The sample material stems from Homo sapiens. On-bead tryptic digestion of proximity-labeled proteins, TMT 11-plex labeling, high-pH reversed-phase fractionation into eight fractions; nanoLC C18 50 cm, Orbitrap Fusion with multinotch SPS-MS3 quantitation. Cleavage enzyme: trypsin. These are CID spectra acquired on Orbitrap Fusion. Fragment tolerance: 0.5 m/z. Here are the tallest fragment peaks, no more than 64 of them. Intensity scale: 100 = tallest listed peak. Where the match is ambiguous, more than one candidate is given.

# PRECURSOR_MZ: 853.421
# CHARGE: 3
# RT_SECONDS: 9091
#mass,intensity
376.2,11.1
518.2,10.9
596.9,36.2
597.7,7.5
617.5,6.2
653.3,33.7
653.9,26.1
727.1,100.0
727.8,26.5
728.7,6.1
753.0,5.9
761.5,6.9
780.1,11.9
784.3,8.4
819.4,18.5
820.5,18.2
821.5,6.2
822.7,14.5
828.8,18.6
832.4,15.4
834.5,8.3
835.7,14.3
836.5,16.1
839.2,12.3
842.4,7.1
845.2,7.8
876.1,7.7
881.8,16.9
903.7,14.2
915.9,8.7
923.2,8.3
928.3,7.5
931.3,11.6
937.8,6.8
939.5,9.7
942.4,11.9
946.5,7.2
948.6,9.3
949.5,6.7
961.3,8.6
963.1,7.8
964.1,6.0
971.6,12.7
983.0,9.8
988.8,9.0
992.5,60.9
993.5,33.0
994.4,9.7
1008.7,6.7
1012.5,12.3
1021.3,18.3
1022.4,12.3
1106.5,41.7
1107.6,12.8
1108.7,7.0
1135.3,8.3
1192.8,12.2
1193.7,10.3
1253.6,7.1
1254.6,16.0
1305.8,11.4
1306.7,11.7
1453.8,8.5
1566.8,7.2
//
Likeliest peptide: [TMT6plex]-FLSEIEDELFNPDYVEVDR
Certainty: near certain
Alternative assignments: n/a
PTMs: a TMT 6/10/11-plex tag on the N-terminus
Formula: C113[13C]4H173N24[15N]O39
Calculated monoisotopic mass: 2557.2427 Da
Intensity explained: 50%
Organism: Homo sapiens
Observed mass: 2557.241 Da
Order taken from the database: F1-I5, D7-E8, D13-Y14, E16-V17, D18-R19
Peak labels: y4 = 518.2 | y5 = 617.5 | y8 = 992.5 | y9 = 1106.5 | y10 = 1253.6 | b5 = 819.4 | b6 = 948.6 | b8 2+ = 596.9 | b9 = 1305.8 | b9 2+ = 653.3 | b10 2+ = 727.1 | b11 = 1566.8 | b11 2+ = 784.3 | b12 2+ = 832.4 | b14 2+ = 971.6 | b15 2+ = 1021.3 | b17 2+ = 1135.3 | b18 2+ or b8 = 1192.8 | b6 isotope = 949.5 | y8 isotope = 993.5 | y9 isotope = 1107.6